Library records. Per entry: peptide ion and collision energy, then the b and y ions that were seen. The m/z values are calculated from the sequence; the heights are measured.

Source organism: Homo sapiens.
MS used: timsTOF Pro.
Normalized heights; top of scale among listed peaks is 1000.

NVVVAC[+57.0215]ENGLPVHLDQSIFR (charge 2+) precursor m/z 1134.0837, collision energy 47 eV
(313.187 m/z, 410) b3
(483.293 m/z, 1000) b5
(765.389 m/z, 425) y6
(943.430 m/z, 490) b9
(1056.514 m/z, 260) b10
(1211.653 m/z, 472) y10

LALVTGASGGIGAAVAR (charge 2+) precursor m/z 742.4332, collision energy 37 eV
(298.213 m/z, 609) b3
(345.224 m/z, 478) y3
(397.281 m/z, 260) b4
(487.299 m/z, 292) y5
(498.329 m/z, 939) b5
(544.320 m/z, 442) y6
(555.350 m/z, 234) b6
(626.387 m/z, 269) b7
(657.404 m/z, 455) y7
(713.419 m/z, 282) b8
(714.426 m/z, 615) y8
(771.447 m/z, 914) y9
(827.462 m/z, 215) b10
(858.479 m/z, 1000) y10
(929.516 m/z, 173) y11
(940.546 m/z, 231) b11
(986.538 m/z, 789) y12
(1068.605 m/z, 183) b13
(1087.585 m/z, 664) y13
(1139.642 m/z, 192) b14
(1186.654 m/z, 67) y14

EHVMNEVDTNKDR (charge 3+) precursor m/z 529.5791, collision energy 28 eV
(267.109 m/z, 683) b2
(290.146 m/z, 623) y2
(317.169 m/z, 940) y5^2+
(366.177 m/z, 725) b3
(418.241 m/z, 359) y3
(532.284 m/z, 473) y4
(545.760 m/z, 1000) y9^2+
(611.261 m/z, 479) b5
(611.280 m/z, 833) y10^2+
(633.331 m/z, 341) y5
(660.814 m/z, 677) y11^2+
(740.303 m/z, 491) b6
(748.358 m/z, 946) y6
(847.427 m/z, 329) y7
(976.469 m/z, 449) y8
(1090.512 m/z, 473) y9

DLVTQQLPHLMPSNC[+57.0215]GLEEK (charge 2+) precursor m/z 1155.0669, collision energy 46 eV
(575.304 m/z, 1000) y5
(685.352 m/z, 729) b6
(735.334 m/z, 584) y6
(798.436 m/z, 270) b7
(1145.631 m/z, 249) b10
(1164.502 m/z, 249) y10
(1511.698 m/z, 249) y13

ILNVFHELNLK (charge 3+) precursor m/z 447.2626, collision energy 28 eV
(227.175 m/z, 71) b2
(260.197 m/z, 889) y2
(377.216 m/z, 968) y6^2+
(450.751 m/z, 1000) y7^2+
(487.324 m/z, 484) y4
(557.306 m/z, 849) y9^2+
(613.848 m/z, 960) y10^2+
(616.366 m/z, 905) y5
(753.425 m/z, 563) y6
(853.457 m/z, 627) b7
(900.494 m/z, 714) y7
(999.562 m/z, 143) y8

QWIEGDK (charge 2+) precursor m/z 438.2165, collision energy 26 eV
(315.145 m/z, 194) b2
(319.161 m/z, 487) y3
(448.204 m/z, 927) y4
(561.288 m/z, 1000) y5
(729.320 m/z, 226) b6
(747.367 m/z, 159) y6

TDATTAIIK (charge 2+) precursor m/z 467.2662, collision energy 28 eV
(373.281 m/z, 815) y3
(444.318 m/z, 555) y4
(545.366 m/z, 697) y5
(646.413 m/z, 832) y6
(717.451 m/z, 924) y7
(832.477 m/z, 1000) y8

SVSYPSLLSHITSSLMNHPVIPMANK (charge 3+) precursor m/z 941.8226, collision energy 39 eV
(261.156 m/z, 983) y2
(503.779 m/z, 1000) y9^2+
(560.286 m/z, 808) y5
(820.418 m/z, 792) y15^2+
(847.456 m/z, 392) b8
(869.491 m/z, 808) y8
(876.960 m/z, 917) y16^2+
(977.988 m/z, 867) b18^2+
(989.006 m/z, 900) y18^2+
(1045.548 m/z, 392) y19^2+
(1145.606 m/z, 658) y21^2+
(1194.132 m/z, 667) y22^2+

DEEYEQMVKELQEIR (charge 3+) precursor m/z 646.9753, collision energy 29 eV
(417.246 m/z, 490) y3
(545.304 m/z, 828) y4
(576.747 m/z, 663) b9^2+
(641.269 m/z, 121) b10^2+
(666.225 m/z, 376) b5
(787.431 m/z, 1000) y6
(912.446 m/z, 76) y14^2+
(1152.488 m/z, 458) b9

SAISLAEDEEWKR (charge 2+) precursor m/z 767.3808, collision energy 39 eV
(489.293 m/z, 615) y3
(543.314 m/z, 335) b6
(618.336 m/z, 466) y4
(747.378 m/z, 385) y5
(862.405 m/z, 317) y6
(991.448 m/z, 1000) y7
(1062.485 m/z, 683) y8
(1175.569 m/z, 385) y9
(1262.601 m/z, 379) y10

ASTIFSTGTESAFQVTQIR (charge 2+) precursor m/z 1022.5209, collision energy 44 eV
(373.208 m/z, 894) b4
(517.309 m/z, 836) y4
(616.378 m/z, 664) y5
(744.436 m/z, 423) y6
(891.505 m/z, 789) y7
(1049.574 m/z, 1000) y9
(1153.537 m/z, 96) b12
(1178.616 m/z, 615) y10
(1336.686 m/z, 529) y12
(1437.733 m/z, 942) y13